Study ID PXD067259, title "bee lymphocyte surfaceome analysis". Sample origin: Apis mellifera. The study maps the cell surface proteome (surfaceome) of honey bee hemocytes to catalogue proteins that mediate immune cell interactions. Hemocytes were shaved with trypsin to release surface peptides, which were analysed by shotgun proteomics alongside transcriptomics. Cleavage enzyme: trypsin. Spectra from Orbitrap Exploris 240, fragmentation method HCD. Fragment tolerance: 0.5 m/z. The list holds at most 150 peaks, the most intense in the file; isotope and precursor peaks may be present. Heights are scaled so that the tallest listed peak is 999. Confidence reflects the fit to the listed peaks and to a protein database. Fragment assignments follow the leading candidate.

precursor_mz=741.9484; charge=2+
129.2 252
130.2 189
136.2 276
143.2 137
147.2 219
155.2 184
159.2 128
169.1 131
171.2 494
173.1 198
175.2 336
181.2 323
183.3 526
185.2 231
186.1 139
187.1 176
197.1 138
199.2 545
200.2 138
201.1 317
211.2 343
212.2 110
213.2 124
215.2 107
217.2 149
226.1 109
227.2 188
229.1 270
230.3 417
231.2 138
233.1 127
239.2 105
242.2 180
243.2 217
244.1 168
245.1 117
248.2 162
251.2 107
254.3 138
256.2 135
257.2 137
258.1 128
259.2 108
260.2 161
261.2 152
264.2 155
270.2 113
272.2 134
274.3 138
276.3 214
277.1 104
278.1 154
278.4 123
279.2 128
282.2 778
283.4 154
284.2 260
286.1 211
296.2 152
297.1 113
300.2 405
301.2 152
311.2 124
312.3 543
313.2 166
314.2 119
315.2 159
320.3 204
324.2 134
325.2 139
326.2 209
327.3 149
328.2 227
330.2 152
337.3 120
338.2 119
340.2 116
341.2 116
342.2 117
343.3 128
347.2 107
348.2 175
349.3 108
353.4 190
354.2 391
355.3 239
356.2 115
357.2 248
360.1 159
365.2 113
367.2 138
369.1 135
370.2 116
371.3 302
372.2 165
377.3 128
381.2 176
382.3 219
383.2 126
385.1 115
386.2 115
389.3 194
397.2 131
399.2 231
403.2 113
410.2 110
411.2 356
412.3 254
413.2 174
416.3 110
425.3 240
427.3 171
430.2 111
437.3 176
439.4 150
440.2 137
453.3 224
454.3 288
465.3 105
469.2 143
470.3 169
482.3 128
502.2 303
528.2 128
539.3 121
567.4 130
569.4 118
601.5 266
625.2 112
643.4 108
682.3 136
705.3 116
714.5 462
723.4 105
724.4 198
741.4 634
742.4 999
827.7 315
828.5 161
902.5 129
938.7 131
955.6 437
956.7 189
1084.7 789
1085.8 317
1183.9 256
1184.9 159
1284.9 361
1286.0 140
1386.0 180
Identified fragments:
1084.7,y9
282.2,b3-H2O
199.2,b2
171.2,a2
714.5,y6
955.6,y8
300.2,b3
1284.9,y11
175.2,y1
181.2,b2-H2O
1085.8,y9 isotope
827.7,y7
502.2,y4
371.3,a4 or y3-H2O
601.5,y5
1183.9,y10
399.2,b4
276.3,y2
389.3,y3
956.7,y8 isotope
1386.0,y12
381.2,b4-H2O
828.5,y7 isotope
1184.9,y10 isotope
1286.0,y11 isotope
272.2,a3
938.7,y8-NH3
Best hit: PTTVEQLLVLLTR
Certainty: high, 99%
Modifications: none | Calculated monoisotopic mass: 1481.8817 Da | Precursor mass error: +0.3 ppm | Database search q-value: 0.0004 | Protein: Uncharacterized protein LOC409465 (LOC409465, A0A7M7MNW1) | Position in protein: 255-267 | Observed mass: 1481.882 Da